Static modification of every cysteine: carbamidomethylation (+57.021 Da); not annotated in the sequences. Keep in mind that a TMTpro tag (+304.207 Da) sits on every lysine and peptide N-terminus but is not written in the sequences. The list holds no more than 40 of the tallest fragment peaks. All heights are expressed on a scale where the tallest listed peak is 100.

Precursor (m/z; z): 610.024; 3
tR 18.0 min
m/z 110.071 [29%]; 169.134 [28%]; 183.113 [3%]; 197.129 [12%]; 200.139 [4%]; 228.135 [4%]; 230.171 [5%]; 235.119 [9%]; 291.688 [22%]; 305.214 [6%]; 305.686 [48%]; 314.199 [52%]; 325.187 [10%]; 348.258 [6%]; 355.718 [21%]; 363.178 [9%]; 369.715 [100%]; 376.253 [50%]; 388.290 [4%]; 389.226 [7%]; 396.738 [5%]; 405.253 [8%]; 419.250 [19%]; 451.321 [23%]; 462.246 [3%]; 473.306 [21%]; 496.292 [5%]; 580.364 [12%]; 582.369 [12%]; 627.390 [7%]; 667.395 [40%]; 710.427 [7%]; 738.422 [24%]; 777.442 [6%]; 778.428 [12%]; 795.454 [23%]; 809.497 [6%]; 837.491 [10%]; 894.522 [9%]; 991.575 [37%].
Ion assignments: 451.321: y1, 580.364: y2, 667.395: y3, 795.454: y4, 894.522: y5, 991.575: y6, 496.292: y6^2+, 376.253: b1, 473.306: b2, 305.686: b3^2+, 738.422: b4, 369.715: b4^2+, 837.491: b5, 419.250: b5^2+, 777.442: y4-H2O, 778.428: y4-NH3, 389.226: y4-H2O^2+, 348.258: a1, 582.369: a3, 710.427: a4, 809.497: a5, 169.134: internal VP-CO, 197.129: internal VP, 200.139: internal QV-CO, 228.135: internal QV, 235.119: internal PH, 325.187: internal QVP, 363.178: internal PHQ, 462.246: internal PHQV, 110.071: imm(H), 305.214: intact tag
Sequence: APHQVPVQSEK [99%]
Chemical formula: C69[13C]14H136N18[15N]4O23; Calculated mass: 1827.0500 Da; Share of listed intensity explained: 82%; Backbone bonds with an ion: 10 of 10; Protein's organism: Homo sapiens; Neutral mass: 1827.050 Da

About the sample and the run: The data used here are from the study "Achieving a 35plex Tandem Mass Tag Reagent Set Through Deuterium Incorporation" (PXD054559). Organism of origin: Homo sapiens. Sample conditions: material: cells. Digested with trypsin. The fragments were produced by HCD.